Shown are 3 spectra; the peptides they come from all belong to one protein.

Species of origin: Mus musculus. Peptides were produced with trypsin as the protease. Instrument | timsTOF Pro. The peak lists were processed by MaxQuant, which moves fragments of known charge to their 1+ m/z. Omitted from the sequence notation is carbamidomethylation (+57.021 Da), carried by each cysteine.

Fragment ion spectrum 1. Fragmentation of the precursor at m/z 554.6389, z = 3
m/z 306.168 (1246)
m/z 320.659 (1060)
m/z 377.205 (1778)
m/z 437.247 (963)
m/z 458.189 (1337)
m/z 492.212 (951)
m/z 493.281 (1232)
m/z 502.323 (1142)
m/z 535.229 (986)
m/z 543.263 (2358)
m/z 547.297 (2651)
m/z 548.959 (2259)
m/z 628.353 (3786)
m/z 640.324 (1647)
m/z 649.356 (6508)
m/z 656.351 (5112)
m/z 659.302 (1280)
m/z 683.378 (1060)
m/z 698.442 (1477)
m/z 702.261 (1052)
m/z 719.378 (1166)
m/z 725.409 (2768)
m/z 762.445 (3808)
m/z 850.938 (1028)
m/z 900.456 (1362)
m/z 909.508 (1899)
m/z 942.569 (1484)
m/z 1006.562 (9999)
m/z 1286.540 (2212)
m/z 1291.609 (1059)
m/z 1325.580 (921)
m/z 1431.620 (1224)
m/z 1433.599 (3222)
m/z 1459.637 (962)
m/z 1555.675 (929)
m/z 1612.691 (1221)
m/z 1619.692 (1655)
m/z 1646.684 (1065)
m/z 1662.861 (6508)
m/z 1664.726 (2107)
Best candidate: KHNYLPFIM(ox)ELLK
Confidence: 99%
Fragment assignments: [(377.205, "b6++"), (502.323, "y4"), (543.263, "b4"), (548.959, "p-NH3+++"), (628.353, "a5"), (649.356, "y5"), (656.351, "b5"), (698.442, "y6-CH4SO"), (762.445, "y6"), (909.508, "y7"), (942.569, "y8-CH4SO"), (1006.562, "y8")]

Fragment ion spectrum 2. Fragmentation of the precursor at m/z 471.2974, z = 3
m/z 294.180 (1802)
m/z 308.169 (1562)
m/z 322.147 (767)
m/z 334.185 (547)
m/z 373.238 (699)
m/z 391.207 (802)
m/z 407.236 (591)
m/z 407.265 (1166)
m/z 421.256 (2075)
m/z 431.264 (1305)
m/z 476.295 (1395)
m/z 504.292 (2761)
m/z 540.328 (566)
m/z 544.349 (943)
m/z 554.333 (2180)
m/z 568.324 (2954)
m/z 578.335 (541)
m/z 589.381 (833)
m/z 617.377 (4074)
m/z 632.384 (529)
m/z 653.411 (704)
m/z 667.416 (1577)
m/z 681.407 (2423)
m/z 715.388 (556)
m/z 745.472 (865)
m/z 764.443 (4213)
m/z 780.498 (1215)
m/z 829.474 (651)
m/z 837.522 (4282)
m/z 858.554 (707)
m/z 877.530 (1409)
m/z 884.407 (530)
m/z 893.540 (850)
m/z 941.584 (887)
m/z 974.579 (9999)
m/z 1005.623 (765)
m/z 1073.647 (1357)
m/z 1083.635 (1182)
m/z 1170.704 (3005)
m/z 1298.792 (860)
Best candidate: LKPVHGLIFLFK
Confidence: 99%
Fragment assignments: [(294.180, "y2"), (308.169, "HGL internal"), (334.185, "PVH internal"), (373.238, "b7++"), (391.207, "PVHG internal"), (407.236, "VHGL internal"), (407.265, "y3"), (421.256, "HGLI internal"), (431.264, "GLIF internal"), (504.292, "PVHGL internal"), (554.333, "y4"), (617.377, "PVHGLI internal"), (632.384, "b6"), (667.416, "y5"), (745.472, "b7"), (780.498, "y6"), (837.522, "y7"), (858.554, "b8"), (974.579, "y8"), (1005.623, "b9"), (1073.647, "y9"), (1170.704, "y10"), (1298.792, "y11")]

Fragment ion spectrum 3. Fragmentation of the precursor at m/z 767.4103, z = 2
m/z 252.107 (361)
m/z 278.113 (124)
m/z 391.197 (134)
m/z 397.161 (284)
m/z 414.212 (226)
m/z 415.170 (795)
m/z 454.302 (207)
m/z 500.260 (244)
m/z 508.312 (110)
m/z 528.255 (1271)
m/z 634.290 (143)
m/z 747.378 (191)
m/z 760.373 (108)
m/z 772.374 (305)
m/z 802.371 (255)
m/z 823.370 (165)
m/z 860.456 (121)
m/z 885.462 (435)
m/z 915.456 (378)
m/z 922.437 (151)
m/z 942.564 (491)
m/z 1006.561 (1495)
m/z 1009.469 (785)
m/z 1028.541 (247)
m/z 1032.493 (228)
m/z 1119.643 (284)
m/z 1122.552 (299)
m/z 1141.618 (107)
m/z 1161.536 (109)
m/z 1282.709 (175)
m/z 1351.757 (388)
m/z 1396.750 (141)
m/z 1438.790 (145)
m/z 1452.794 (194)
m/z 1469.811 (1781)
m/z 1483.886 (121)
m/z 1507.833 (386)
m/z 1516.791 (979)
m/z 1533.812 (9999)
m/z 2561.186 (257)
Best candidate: HNYLPFIM(ox)ELLK
Confidence: 99%
Fragment assignments: [(252.107, "b2"), (391.197, "NYL internal"), (397.161, "b3-H2O"), (415.170, "b3"), (500.260, "a4"), (528.255, "b4"), (634.290, "PFIM(ox)E internal"), (772.374, "b6"), (885.462, "b7"), (942.564, "y8-CH4SO"), (1006.561, "y8"), (1032.493, "b8"), (1119.643, "y9"), (1161.536, "b9"), (1282.709, "y10"), (1396.750, "y11"), (1533.812, "p")]

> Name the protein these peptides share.
Ubiquitin carboxyl-terminal hydrolase isozyme L5 (Uchl5, Q9WUP7).

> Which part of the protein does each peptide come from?
LKPVHGLIFLFK (46-57), KHNYLPFIMELLK (289-301), HNYLPFIMELLK (290-301).

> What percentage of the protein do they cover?
A total of 25 of 329 residues (8%).